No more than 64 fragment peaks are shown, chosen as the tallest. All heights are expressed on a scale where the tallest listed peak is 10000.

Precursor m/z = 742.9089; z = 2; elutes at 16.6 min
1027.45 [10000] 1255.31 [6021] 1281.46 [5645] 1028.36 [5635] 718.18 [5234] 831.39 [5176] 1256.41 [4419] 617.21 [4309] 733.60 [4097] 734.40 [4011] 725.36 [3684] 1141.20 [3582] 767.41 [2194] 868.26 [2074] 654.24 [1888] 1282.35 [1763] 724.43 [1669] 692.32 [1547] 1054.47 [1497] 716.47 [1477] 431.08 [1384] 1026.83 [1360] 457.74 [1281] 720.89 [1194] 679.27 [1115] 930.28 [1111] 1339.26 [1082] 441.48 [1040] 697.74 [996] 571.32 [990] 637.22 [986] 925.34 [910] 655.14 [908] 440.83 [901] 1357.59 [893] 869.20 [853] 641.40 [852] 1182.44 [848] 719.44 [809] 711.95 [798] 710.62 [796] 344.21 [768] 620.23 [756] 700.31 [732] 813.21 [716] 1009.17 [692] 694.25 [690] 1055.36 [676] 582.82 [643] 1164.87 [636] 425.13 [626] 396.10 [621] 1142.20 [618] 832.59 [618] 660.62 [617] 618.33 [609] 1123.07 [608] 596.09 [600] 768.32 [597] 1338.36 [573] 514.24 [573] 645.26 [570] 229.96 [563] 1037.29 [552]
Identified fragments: y5 = 431.08; y7 = 617.21; y8 = 718.18; y9 = 831.39; y10 = 930.28; y11 = 1027.45; y11^2 = 514.24; y12 = 1141.20; y12^2 = 571.32; y13 = 1255.31; y14^2 = 692.32; b2 = 229.96; b3 = 344.21; b6 = 654.24; b7 = 767.41; b8 = 868.26; b9 = 925.34; b10 = 1054.47; b12 = 1182.44; b13 = 1281.46; b13^2 = 641.40; b14 = 1338.36; y8-H2O = 700.31; y9-H2O = 813.21; b6-NH3 = 637.22; b10-NH3 = 1037.29; precursor-H2O^2 = 733.60; y7 M+1 = 618.33; b6 M+1 = 655.14; b7 M+1 = 768.32; y9 M+1 = 832.59; b8 M+1 = 869.20; y11 M+1 = 1028.36; b10 M+1 = 1055.36; y12 M+1 = 1142.20; y13 M+1 = 1256.41; b13 M+1 = 1282.35
Best match: TKNNPVLTGEAGVGK
Estimated confidence: 99%
Modified residues: none; Chemical formula: C63H109N19O22; Monoisotopic mass: 1483.7995 Da; Error: +2.6 ppm; Intensity explained: 73%; Protein match: ATP-dependent Clp protease ATP-binding subunit ClpE (C8U37_10190, A0A2T5IR01); Protein's organism: Trichococcus patagoniensis; Observed mass: 1483.803 Da; Residues whose order the peaks leave open: A11-G12

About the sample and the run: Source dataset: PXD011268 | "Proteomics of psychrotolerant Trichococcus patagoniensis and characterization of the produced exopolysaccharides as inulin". The sample was taken from Trichococcus patagoniensis. Sample details: strain: DSM 18806T; material: cells; treatment: growth at 30 °C; extract: French press lysate, in-gel tryptic digest; fraction: gel slice a. enzyme=trypsin. Instrument: LTQ Orbitrap; fragmentation: CID. Fragment masses are of low resolution, good to about 0.5 m/z.